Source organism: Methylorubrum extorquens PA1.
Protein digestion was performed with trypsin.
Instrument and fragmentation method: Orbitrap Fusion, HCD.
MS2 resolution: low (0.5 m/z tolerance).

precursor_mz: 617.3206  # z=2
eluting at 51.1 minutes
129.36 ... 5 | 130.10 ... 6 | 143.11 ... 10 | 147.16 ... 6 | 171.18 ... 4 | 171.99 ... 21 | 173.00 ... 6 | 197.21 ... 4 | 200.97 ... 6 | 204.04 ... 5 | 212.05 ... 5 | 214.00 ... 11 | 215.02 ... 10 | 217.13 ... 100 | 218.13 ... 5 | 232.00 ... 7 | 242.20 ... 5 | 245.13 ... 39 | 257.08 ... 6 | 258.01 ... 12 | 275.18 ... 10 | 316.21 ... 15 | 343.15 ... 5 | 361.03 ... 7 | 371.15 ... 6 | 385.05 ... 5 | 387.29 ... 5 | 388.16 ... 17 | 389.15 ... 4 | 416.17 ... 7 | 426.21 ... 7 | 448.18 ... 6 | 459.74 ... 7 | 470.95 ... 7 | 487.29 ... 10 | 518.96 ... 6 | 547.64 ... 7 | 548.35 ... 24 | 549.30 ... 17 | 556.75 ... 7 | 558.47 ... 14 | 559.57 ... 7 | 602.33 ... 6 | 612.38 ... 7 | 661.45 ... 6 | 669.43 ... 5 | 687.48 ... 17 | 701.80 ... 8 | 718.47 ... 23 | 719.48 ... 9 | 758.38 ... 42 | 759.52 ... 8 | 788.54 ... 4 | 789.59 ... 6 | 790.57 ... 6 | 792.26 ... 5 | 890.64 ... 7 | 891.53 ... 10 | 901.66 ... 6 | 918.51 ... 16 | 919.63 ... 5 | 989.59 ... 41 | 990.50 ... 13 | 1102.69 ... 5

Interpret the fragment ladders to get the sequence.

The neutral mass is 1232.627 Da for the 2+ precursor at m/z 617.3206.

From a start of water plus a proton (19.018), the y ions read from the C-terminal end:
y1 147.16: +128.14 = K/Q
y2 275.18: +128.02 = K/Q
y3 388.16: +112.98 = L/I
y4 487.29: +99.13 = V
y5 558.47: +71.18 = A
y6 687.48: +129.01 = E
y7 758.38: +70.90 = A
y8 918.51: +160.13 = C(+57.02)
y9 989.59: +71.08 = A
y10 1102.69: +113.10 = L/I
Last y ion to whole peptide (MH+): 130.94 = M

For the b series, read from the N-terminus and start from a proton (1.007):
b2 245.13: +244.12 = a gap that may be D + E, or F + P, or L/I + M, or M(+15.99) + P (this step gives no order)
b3 316.21: +71.08 = A

The peptide comes out as MLAC[+57.0215]AEAVLQK, calculated mass 1232.626 Da. The ladders do not distinguish L from I or K from Q.

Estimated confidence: 0.99
Interpreted peaks:
ion	m/z
y1-NH3	130.10
y1	147.16
a2	217.13
b2	245.13
y2	275.18
b3	316.21
y3	388.16
y3 M+1	389.15
a4	448.18
y8++	459.74
y4	487.29
y5	558.47
y6-H2O	669.43
y6	687.48
y7	758.38
y7 M+1	759.52
y8	918.51
y8 M+1	919.63
y9	989.59
y9 M+1	990.50
y10	1102.69